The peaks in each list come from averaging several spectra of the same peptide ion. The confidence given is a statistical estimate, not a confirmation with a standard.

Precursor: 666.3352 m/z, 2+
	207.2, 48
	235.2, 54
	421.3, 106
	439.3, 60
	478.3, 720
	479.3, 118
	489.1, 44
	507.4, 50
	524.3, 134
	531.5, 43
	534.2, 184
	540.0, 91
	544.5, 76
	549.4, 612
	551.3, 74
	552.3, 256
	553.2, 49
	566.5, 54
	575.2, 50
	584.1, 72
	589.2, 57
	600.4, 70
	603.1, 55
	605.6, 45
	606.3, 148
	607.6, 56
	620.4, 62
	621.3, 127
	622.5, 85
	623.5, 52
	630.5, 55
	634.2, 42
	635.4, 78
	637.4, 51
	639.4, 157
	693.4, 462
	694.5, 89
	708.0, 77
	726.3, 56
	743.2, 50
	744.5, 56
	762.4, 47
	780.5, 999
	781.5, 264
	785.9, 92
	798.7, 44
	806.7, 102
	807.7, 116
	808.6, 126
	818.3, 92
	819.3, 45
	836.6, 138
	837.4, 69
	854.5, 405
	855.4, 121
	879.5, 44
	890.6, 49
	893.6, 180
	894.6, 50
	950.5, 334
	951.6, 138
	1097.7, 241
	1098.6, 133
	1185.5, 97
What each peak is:
y4: 478.3
y5: 606.3
y6: 693.4
y7: 780.5
y8: 893.6
y9: 950.5
y10: 1097.7
y10^2: 549.4
b2: 235.2
b4: 439.3
b5: 552.3
b6: 639.4
b7: 726.3
b8: 854.5
b11: 1185.5
y7-H2O: 762.4
b4-H2O: 421.3
b5-H2O: 534.2
b6-H2O: 621.3
b8-H2O: 836.6
a2: 207.2
a5: 524.3
y4 isotope: 479.3
b5 isotope: 553.2
y6 isotope: 694.5
y7 isotope: 781.5
b8 isotope: 855.4
y8 isotope: 894.6
Candidate peptides:
#1 SFFGLSSQPFSK	99%
PTMs: none
Share of listed intensity explained: 72%
Bonds covered: 8 of 11
Taxon: Schizosaccharomyces pombe
Order not fixed by the main ion series: S1-F2, P9-S11

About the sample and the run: Species sampled: Schizosaccharomyces pombe. Acquired with CID fragmentation. Fragment tolerance: 0.5 m/z.